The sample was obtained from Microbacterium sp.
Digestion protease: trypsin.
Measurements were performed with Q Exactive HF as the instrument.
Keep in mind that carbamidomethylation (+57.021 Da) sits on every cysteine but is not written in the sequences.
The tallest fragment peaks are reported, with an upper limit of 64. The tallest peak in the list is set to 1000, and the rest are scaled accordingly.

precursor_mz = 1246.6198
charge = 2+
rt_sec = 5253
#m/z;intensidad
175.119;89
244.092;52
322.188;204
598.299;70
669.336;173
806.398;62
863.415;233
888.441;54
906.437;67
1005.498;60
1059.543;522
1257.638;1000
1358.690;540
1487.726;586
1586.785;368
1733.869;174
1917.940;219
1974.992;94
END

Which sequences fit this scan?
{"IAFGEGPSFVETPTPVGHAFEFR": 0.99}

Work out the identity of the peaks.
175.119 -> y1+; 322.188 -> y2+; 598.299 -> y4+; 669.336 -> y5+; 806.398 -> y6+; 863.415 -> y7+; 1059.543 -> y9+; 1257.638 -> y11+; 1358.690 -> y12+; 1487.726 -> y13+; 1586.785 -> y14+; 1733.869 -> y15+; 1917.940 -> y17+; 1974.992 -> y18+; 906.437 -> b9+; 1005.498 -> b10+; 244.092 -> int GEG

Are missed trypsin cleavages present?
The peptide contains none.

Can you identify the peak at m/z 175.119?
The ion y1+ accounts for m/z 175.119: the last residue (R), charge 1+.

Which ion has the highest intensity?
The ion y11+ gives the peak at m/z 1257.638; it corresponds to the last 11 residues (PTPVGHAFEFR), charge 1+.

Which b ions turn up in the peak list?
b9 and b10.